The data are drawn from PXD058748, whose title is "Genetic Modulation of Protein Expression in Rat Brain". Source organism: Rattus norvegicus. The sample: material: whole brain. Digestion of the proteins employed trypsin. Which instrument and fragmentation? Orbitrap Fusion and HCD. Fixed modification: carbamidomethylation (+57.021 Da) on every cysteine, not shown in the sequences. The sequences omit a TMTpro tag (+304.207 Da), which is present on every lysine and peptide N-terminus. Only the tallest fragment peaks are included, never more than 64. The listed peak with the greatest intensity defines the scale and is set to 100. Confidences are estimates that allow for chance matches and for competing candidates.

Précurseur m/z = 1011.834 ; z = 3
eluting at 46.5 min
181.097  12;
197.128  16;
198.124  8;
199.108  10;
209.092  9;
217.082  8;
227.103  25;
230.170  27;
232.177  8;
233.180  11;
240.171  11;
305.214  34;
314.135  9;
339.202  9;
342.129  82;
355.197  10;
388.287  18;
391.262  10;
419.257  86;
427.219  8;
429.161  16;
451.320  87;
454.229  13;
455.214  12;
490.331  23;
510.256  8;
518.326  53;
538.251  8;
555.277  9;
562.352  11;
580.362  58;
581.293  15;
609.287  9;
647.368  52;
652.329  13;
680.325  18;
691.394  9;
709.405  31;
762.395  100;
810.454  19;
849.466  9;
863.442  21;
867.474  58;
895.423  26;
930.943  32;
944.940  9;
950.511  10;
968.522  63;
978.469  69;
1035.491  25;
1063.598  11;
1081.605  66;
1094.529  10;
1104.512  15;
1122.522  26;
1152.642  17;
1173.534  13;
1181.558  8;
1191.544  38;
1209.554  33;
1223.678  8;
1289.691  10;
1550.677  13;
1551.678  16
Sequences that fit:
  NVEDTDGSSPEDLM(ox)AALTGTEEK - 90%
Elemental formula: C113[13C]14H207N27[15N]4O51S; Calculated mass: 3032.4629 Da; Intensity explained: 80%; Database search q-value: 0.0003; From protein: Reticulon-3 (Rtn3, Q6RJR6); Precursor neutral mass: 3032.480 Da; Order not fixed by the main ion series: P10-D12, L13-M14
Matched peaks: int. PE-CO 199.108, int. PE-H2O 209.092, int. DT 217.082, int. PE 227.103, intact tag 305.214, int. SPE 314.135, int. PED 342.129, a(1) 391.262, b(1) 419.257, int. SPED 429.161, y(1) 451.320, int. PEDL 455.214, a(2) 490.331, b(2) 518.326, y(2)-H2O 562.352, y(2) 580.362, b(3) 647.368, y(3)-H2O 691.394, y(3) 709.405, b(4) 762.395, y(4) 810.454, y(5)-H2O 849.466, b(5) 863.442, y(5) 867.474, y(6)-H2O 950.511, y(6) 968.522, b(6) 978.469, b(7) 1035.491, y(7)-H2O 1063.598, y(7) 1081.605, a(8) 1094.529, b(8)-H2O 1104.512, b(8) 1122.522, y(8) 1152.642, a(9) 1181.558, b(9)-H2O 1191.544, b(9) 1209.554, y(9) 1223.678, b(12) 1550.677, b(12) iso1 1551.678